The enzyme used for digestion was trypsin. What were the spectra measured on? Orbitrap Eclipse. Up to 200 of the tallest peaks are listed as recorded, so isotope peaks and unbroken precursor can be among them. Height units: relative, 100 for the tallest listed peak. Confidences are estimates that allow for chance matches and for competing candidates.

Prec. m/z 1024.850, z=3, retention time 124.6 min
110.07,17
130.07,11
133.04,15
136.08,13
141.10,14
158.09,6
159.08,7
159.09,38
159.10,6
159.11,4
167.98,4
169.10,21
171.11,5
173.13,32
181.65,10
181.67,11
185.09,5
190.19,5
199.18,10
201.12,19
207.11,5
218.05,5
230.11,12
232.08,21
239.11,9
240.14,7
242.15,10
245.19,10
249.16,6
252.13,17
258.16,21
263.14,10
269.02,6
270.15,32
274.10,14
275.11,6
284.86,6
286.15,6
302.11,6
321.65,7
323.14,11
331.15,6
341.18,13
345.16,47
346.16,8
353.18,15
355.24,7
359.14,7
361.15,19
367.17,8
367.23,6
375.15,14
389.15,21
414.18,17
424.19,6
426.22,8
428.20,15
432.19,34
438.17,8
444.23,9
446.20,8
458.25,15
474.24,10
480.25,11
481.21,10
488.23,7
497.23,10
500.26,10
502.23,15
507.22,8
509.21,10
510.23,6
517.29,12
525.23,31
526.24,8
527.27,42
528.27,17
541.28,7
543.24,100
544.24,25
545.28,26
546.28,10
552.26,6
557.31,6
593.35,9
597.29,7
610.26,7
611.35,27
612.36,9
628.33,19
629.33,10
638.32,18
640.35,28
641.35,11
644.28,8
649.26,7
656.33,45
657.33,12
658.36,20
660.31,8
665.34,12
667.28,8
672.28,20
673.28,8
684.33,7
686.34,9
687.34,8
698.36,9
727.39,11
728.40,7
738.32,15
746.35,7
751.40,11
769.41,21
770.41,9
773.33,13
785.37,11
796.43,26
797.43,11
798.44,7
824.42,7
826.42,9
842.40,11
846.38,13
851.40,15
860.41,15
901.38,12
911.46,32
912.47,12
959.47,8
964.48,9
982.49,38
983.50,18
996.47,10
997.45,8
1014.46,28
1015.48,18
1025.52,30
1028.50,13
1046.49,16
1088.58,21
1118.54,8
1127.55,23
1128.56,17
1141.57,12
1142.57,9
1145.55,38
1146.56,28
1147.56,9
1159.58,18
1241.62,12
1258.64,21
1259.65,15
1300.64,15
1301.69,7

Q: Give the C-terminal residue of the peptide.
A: The residue is leucine or isoleucine (L/I).

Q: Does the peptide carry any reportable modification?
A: Yes, namely carbamidomethylation on C3.

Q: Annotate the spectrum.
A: 110.07 immonium H; 133.04 immonium C(cam); 136.08 immonium Y; 159.09 immonium W; 173.13 a2; 201.12 b2; 245.19 y2; 252.13 PAT-H2O internal; 270.15 PAT internal; 274.10 TGD internal; 323.14 GGAH internal; 331.15 VC[Carbamidomethyl]A internal; 345.16 C[Carbamidomethyl]AL internal; 346.16 C[Carbamidomethyl]AL internal M+1; 361.15 b3; 367.17 HTQ internal; 375.15 TTGD internal; 389.15 SDW internal; 414.18 b4-H2O; 432.19 b4; 444.23 VC[Carbamidomethyl]AL internal; 480.25 HTQL internal; 502.23 LSDW internal; 527.27 b5-H2O; 528.27 b5-H2O M+1; 543.24 PATTGD internal; 544.24 PATTGD internal M+1; 545.28 b5; 546.28 b5 M+1; 593.35 y5-H2O; 611.35 y5; 612.36 y5 M+1; 640.35 b6-H2O; 641.35 b6-H2O M+1; 658.36 b6; 727.39 b7-H2O; 796.43 y8; 797.43 y8 M+1; 798.44 y8 M+2; 842.40 b8-H2O; 860.41 b8; 911.46 y9; 912.47 y9 M+1; 964.48 y10-H2O; 982.49 y10; 983.50 y10 M+1; 1028.50 b9-H2O; 1046.49 b9; 1127.55 y11-H2O; 1128.56 y11-H2O M+1; 1141.57 b10-H2O; 1142.57 b10-H2O M+1; 1145.55 y11; 1146.56 y11 M+1; 1147.56 y11 M+2; 1159.58 b10; 1241.62 y12-NH3; 1258.64 y12; 1259.65 y12 M+1

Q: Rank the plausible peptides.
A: TVC[Carbamidomethyl]ALLSDWLPATTGDIIYADGGAHTQLL [99%]

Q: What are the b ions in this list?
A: b2, b3, b4, b5, b6, b8, b9 and b10.

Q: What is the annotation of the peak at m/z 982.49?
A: Peak at m/z 982.49, assigned y10: the last 10 residues (ADGGAHTQLL), charge 1+.

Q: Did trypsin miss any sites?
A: Missed cleavages: none.

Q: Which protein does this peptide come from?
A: Enoyl-[acyl-carrier-protein] reductase [NADH] (inhA, P9WGR1), residues 241 to 269.